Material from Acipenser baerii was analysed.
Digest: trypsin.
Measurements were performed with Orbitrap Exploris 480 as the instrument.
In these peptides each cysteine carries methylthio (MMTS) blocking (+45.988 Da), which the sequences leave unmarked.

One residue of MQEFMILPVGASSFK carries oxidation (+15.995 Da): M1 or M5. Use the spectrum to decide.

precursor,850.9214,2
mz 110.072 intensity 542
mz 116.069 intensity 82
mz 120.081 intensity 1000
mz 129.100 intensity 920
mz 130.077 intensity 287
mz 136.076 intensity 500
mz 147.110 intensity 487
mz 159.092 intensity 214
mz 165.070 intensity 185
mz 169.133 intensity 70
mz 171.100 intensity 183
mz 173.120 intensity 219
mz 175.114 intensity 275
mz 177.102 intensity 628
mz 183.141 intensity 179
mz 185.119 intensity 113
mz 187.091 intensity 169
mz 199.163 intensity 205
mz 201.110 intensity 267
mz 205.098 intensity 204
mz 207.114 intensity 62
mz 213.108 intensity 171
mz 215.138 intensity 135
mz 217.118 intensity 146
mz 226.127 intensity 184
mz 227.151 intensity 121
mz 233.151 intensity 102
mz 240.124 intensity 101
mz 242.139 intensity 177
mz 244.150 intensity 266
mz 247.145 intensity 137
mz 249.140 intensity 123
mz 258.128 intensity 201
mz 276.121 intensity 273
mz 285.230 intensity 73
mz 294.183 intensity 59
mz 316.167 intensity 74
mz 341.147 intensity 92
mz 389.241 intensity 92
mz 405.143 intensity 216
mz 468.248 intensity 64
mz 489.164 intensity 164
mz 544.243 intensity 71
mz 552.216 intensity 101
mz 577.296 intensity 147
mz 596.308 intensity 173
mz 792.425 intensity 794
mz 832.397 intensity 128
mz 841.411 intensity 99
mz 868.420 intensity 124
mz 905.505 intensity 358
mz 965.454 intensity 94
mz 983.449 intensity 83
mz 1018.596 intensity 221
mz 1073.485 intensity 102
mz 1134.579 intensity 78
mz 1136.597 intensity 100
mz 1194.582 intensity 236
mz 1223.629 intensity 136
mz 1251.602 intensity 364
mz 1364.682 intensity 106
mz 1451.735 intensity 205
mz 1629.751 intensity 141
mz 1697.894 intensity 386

The location is M1: M(+15.99)QEFMILPVGASSFK. b3 at 405.143 and b4 at 552.216 can be matched with the modification on M1, but not with it on M5.

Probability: 98%
Fragment matches:
  147.110 y1
  294.183 y2
  468.248 y4
  596.308 y6
  792.425 y8
  905.505 y9
  1018.596 y10
  405.143 b3
  552.216 b4
  341.147 b3-64
  120.081 imm(F)